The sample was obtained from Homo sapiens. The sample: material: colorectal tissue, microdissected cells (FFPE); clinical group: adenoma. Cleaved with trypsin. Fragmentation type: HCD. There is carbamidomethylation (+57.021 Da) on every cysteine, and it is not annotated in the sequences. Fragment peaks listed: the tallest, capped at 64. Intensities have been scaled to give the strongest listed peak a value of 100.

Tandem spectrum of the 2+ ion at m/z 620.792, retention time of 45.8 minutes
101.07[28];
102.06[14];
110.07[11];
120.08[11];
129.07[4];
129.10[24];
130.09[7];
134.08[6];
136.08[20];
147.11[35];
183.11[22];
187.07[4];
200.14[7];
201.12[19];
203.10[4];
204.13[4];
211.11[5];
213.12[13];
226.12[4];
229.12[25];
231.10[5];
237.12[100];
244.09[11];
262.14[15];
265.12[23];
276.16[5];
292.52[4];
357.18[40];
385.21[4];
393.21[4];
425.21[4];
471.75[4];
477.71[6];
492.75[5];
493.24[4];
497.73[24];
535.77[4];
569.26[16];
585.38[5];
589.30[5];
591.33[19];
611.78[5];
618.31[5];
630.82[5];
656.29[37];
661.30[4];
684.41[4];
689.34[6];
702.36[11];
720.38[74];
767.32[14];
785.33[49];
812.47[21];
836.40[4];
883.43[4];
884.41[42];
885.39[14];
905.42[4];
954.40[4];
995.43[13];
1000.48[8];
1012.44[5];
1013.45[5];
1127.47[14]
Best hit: LDQVESGSYDK
Reliability: 99%
Mods: none | Molecular formula: C52H81N13O22 | Calculated mass: 1239.5619 Da | Bond coverage: 8 of 10 | Protein's organism: Homo sapiens | Measured neutral mass: 1239.569 Da
Peak assignments:
y1 147.11
y2 262.14
y3 425.21
y5 569.26
y6 656.29
y7 785.33
y8 884.41
b2 229.12
b3 357.18
y1-18 129.10
y1-17 130.09
y7-18 767.32
y9-17 995.43
y9-18(2+) 497.73
b2-18 211.11
a2 201.12
precursor-18(2+) 611.78
int(DQ) 244.09
Imm-Q 101.07
Imm-E 102.06
Imm-Y 136.08